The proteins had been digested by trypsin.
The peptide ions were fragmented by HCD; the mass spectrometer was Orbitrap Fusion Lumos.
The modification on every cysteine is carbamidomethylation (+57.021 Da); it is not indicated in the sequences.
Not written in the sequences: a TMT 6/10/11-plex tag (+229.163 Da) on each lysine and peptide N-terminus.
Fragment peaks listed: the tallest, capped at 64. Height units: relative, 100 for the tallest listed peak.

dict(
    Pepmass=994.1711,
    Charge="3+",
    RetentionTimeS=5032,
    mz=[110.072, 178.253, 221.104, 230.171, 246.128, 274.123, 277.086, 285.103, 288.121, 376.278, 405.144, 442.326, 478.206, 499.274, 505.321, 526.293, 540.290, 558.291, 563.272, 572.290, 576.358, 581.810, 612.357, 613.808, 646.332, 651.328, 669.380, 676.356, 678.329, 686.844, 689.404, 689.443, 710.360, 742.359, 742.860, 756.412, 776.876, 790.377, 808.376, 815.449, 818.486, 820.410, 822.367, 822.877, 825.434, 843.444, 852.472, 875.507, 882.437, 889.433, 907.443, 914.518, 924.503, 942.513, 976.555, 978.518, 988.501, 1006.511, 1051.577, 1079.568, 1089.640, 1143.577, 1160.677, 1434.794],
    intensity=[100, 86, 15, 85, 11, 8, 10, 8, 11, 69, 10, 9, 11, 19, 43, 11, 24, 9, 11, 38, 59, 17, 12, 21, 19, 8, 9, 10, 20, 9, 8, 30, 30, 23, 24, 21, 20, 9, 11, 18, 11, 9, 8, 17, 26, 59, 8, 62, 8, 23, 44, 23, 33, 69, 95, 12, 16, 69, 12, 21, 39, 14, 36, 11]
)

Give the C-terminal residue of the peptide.
K, that is, lysine.

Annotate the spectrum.
376.278 y1 +K, 505.321 y2 +E, 576.358 y3 +A, 689.443 y4 +I, 818.486 y5 +E, 875.507 y6 +G, 976.555 y7 +T, 1089.640 y8 +I, 1160.677 y9 +A, 563.272 b3 +GM(+15.99)E, 676.356 b4 +L, 820.410 b6 +GS, 907.443 b7 +S, 1006.511 b8 +V, 1143.577 b9 +H, 572.290 b9^2, 499.274 b3-CH4SO, 612.357 b4-CH4SO, 669.380 b5-CH4SO, 756.412 b6-CH4SO, 843.444 b7-CH4SO, 889.433 b7-H2O, 942.513 b8-CH4SO, 1079.568 b9-CH4SO, 978.518 a8, 988.501 parent-NH3^3, 246.128 internal CI-CO, 274.123 internal CI, 277.086 internal M(+15.99)E, 285.103 internal HM(+15.99), 288.121 internal TGE, 405.144 internal M(+15.99)EQ, 110.072 immonium H, 230.171 cleaved tag

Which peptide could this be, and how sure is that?
GM(+15.99)ELGSSVHM(+15.99)EQCIAITGEIAEK
Reliability: 0.99

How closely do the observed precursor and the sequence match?
Theory gives m/z 994.1659; the error is then +5.3 ppm.

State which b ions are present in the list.
b3, b4, b6, b7, b8 and b9.

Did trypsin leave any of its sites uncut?
No, none.